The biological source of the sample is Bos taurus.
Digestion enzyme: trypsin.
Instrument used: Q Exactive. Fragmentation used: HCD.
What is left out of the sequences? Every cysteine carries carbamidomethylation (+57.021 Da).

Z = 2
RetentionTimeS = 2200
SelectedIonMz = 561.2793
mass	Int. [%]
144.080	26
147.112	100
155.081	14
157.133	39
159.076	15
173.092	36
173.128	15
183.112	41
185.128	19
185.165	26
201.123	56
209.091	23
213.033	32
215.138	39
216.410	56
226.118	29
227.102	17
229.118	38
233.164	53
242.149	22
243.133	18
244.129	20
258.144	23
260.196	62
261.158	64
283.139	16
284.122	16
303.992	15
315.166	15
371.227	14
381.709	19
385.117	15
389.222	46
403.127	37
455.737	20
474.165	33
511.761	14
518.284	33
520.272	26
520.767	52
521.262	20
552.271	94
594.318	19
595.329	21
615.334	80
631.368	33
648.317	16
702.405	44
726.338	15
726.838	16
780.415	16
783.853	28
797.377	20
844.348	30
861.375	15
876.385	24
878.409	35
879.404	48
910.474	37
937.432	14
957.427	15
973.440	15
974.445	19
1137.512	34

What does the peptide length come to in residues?
10 residues.

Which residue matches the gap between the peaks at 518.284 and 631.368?
A gap of 113.084 fits leucine or isoleucine (L/I), residue mass 113.084.

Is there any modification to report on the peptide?
Yes (oxidation on M4).

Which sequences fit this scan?
QGSM(+15.99)ALEELK
Certainty: 99%

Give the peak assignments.
147.11 y1
260.20 y2
371.23 y3-H2O
403.13 b4-NH3
474.17 b5-NH3
518.28 y4
552.27 precursor-H2O(2+)
631.37 y5
702.41 y6
844.35 b8-H2O

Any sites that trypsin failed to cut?
No.